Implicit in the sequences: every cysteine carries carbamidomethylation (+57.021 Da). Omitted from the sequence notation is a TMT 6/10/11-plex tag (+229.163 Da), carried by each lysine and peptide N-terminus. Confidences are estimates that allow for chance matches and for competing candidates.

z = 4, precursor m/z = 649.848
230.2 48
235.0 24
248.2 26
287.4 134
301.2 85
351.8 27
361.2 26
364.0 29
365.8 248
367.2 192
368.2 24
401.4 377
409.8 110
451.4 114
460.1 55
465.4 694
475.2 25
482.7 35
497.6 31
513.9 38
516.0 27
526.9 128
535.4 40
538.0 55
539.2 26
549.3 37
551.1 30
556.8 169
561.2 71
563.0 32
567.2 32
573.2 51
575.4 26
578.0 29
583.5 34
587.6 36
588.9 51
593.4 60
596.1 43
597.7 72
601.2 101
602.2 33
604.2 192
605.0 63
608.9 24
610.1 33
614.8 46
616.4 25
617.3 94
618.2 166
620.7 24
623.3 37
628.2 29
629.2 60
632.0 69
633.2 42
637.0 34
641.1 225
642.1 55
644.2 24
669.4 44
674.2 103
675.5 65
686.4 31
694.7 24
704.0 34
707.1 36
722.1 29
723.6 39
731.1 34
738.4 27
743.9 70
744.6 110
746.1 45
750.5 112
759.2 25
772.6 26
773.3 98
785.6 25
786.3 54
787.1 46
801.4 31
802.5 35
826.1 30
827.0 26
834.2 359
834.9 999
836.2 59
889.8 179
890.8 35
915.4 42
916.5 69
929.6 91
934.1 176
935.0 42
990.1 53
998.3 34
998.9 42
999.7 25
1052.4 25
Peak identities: {"834.9": "y16++", "465.4": "b6++", "401.4": "b5++", "365.8": "b4++", "367.2": "b1", "604.2": "b15+++", "934.1": "y18++", "556.8": "y16+++", "287.4": "y5++", "526.9": "y9++", "750.5": "y14++", "674.2": "y6", "601.2": "b3", "773.3": "b13++ or a5", "929.6": "b6", "301.2": "b3++", "460.1": "y4", "915.4": "y8", "602.2": "b3 13C", "801.4": "b5", "361.2": "y3", "1052.4": "y9", "368.2": "b1 13C"}
Best match: HPHEAQPAGPHGVHQLTIVGER (confidence 99%)
Modifications: only the fixed ones | Calculated mass: 2595.3621 Da | Matched intensity: 50% | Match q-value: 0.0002 | From protein: Methionine synthase (PAPYR_5128, A0ABQ8UIL1) | Species: Paratrimastix pyriformis

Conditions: The sample comes from Paratrimastix pyriformis. Experimental condition: material: cells; tmt channels: differential centrifugation subcellular fractions (LOPIT). Digest: trypsin. Instrument: Orbitrap Fusion, CID. MS2 resolution: low (0.5 m/z tolerance).